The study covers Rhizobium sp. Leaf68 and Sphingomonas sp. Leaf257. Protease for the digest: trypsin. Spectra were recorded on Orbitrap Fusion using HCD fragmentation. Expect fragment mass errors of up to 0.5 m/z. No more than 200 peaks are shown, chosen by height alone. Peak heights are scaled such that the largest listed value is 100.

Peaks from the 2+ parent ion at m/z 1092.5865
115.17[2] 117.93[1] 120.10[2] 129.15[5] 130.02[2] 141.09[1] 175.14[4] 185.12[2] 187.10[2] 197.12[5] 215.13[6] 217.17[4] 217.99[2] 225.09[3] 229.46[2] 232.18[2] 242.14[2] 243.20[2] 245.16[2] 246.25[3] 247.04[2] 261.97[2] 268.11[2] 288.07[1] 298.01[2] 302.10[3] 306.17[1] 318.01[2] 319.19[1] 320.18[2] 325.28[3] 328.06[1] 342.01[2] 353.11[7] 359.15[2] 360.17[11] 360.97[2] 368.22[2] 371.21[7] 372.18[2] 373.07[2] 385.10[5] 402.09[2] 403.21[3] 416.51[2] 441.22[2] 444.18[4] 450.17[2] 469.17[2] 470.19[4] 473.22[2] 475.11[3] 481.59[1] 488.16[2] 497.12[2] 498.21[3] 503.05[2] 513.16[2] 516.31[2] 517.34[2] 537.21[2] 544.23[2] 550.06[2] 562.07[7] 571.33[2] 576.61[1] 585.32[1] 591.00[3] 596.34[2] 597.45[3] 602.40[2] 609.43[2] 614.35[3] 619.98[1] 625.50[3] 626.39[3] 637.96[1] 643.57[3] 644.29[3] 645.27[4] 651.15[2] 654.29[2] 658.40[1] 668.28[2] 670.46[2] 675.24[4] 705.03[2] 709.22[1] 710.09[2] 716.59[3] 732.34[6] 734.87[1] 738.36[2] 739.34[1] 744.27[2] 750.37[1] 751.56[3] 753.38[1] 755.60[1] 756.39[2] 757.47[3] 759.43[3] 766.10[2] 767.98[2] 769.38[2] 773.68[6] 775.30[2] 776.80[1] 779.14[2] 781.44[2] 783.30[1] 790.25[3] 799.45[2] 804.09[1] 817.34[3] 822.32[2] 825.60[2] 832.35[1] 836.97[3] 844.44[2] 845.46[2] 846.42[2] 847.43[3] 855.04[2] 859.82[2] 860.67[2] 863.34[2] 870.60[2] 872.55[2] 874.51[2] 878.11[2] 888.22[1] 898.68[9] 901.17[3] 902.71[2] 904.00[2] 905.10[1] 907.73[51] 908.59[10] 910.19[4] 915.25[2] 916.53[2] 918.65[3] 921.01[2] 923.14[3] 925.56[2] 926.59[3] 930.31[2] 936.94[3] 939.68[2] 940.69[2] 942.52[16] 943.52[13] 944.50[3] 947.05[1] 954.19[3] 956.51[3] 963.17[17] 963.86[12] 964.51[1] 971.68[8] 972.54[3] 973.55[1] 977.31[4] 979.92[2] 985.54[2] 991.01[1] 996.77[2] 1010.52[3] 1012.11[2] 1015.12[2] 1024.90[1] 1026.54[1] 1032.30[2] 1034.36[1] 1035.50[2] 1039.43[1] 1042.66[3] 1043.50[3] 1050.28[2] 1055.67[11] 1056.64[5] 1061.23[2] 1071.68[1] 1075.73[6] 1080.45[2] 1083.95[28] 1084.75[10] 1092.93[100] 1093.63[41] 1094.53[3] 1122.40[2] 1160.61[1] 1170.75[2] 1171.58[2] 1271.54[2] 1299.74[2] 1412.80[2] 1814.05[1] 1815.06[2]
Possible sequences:
- EIQPFGTLKDLPLGLSDNAR 0.99
Monoisotopic mass: 2183.1586 Da | Intensity explained: 25% | Cleavages seen: 9 of 19 | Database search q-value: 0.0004 | From protein: DNA starvation/stationary phase protection protein (N4G62_00240, A0ABU5LKJ4) | Residues: 17-36 | Observed mass: 2183.158 Da | Stretches of unproven order: E1-I2, P4-D10, G14-D17
Fragment matches: 120.10 -> Imm-F | 175.14 -> y1 | 215.13 -> a2 | 225.09 -> b2-H2O | 243.20 -> b2 | 246.25 -> y2 | 353.11 -> b3-H2O | 360.17 -> y3 | 360.97 -> y3 13C | 371.21 -> b3 | 372.18 -> b3 13C | 450.17 -> b4-H2O | 544.23 -> y5-H2O | 654.29 -> b6-H2O | 732.34 -> y7 | 756.39 -> b7-NH3 | 845.46 -> y8 | 898.68 -> y17-H2O(2+) | 907.73 -> y17(2+) | 942.52 -> y9 | 971.68 -> y18(2+) | 1055.67 -> y10 | 1056.64 -> y10 13C | 1083.95 -> parent-H2O(2+) | 1814.05 -> y17 | 1815.06 -> y17 13C